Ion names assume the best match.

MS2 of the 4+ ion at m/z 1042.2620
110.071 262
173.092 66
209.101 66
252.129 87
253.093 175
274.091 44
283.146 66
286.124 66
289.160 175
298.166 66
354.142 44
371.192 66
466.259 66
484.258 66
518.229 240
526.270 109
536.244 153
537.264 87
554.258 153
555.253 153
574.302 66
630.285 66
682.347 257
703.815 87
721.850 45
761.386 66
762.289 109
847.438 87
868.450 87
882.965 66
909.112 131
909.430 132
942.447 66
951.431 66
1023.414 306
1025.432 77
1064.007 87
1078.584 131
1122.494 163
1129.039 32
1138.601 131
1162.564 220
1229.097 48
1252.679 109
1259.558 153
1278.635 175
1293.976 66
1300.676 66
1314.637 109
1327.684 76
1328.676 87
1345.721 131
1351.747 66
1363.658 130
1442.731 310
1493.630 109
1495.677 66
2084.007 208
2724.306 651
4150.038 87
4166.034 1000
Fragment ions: {"289.160": "y2 +NR", "518.229": "y4 +ND", "762.289": "y6 +ED", "1023.414": "y8 +NF", "1122.494": "y9 +V", "1259.558": "y10 +H", "630.285": "y10^2", "703.815": "y11^2 +F", "1493.630": "y12 +S", "1064.007": "y18^2", "1278.635": "y22^2", "2724.306": "y24 +PA", "253.093": "b2 +HD", "354.142": "b3 +T", "554.258": "b5 +SL", "682.347": "b6 +K", "298.166": "b8^3 +PI", "1078.584": "b10 +SV", "1328.676": "b12 +SY", "1442.731": "b13 +N", "536.244": "b5-H2O", "761.386": "b7-H2O", "574.302": "b11-H2O^2", "847.438": "b16-H2O^2", "882.965": "b17-H2O^2", "4166.034": "precursor", "173.092": "int(AT)", "110.071": "Imm-H"}
Matches:
#1 HDTSLKPISVSYNPATAKEIINVGHSFHVNFEDNDNR | 99%
Modifications: none
Molecular formula: C182H277N53O60
Share of listed intensity explained: 64%
Backbone bonds with an ion: 18 of 36
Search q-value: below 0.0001
Source protein: Carbonic anhydrase 1 (CA1, P00915)
Residues: 41-77
Taxon: Homo sapiens
Observed mass: 4165.019 Da
Order not shown by the fragments: H1-D2, S4-L5, P7-I8, S9-V10, S11-Y12, P14-A15, T16-E19, I20-H25, N30-F31, E32-D33, N34-D35, N36-R37

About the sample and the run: The study's record names Homo sapiens and Trypanosoma cruzi cruzi. The study develops an affinity chromatography protocol to deplete glycoproteins, albumin and immunoglobulins from mucinous pseudomyxoma peritonei tumours so that their proteome can be measured. Soft and hard mucin samples from low- and high-grade tumours were compared with control appendix and normal colon tissue by SWATH label-free quantification. Mucin homogenised, Con A then albumin/IgG depletion columns, acetone precipitation, EasyPep trypsin digestion; nanoLC on TripleTOF 6600+, pooled DDA runs for spectral library, samples by SWATH DIA. Cleavage enzyme: trypsin. Which instrument? TripleTOF 6600.